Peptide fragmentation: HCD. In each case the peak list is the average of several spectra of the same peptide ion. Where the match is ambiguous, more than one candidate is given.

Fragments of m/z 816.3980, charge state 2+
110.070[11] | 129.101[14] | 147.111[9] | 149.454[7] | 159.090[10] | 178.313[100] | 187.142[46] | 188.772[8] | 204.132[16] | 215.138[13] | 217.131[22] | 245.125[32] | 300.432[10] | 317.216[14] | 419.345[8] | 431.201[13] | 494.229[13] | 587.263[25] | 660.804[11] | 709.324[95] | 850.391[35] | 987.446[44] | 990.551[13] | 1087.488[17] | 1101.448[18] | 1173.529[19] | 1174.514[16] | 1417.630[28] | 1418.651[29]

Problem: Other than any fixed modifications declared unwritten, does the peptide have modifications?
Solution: No, there is none to report.

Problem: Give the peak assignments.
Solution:
110.070	H immonium
129.101	y1-H2O
147.111	y1
159.090	W immonium
187.142	a2
204.132	y2
215.138	b2
217.131	int PF-CO
245.125	int PF
317.216	y3
431.201	int PFW
494.229	y9^2
587.263	y10^2
660.804	y11^2
709.324	y12^2
850.391	y8
987.446	y9
1173.529	y10
1174.514	y10 13C
1417.630	y12
1418.651	y12 13C

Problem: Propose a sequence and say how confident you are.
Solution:
1. TIPFWHSMEGELGK (very strong, 99%)

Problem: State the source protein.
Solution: sn-glycerol-3-phosphate-binding periplasmic protein UgpB (ugpB, P0AG80), residues 26 to 39.

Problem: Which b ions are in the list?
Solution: b2.

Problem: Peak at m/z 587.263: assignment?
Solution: That's y10^2 at m/z 587.263, in other words the last 10 residues (WHSMEGELGK), charge 2+.

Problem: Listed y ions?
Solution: y1, y2, y3, y8, y9, y10, y11 and y12.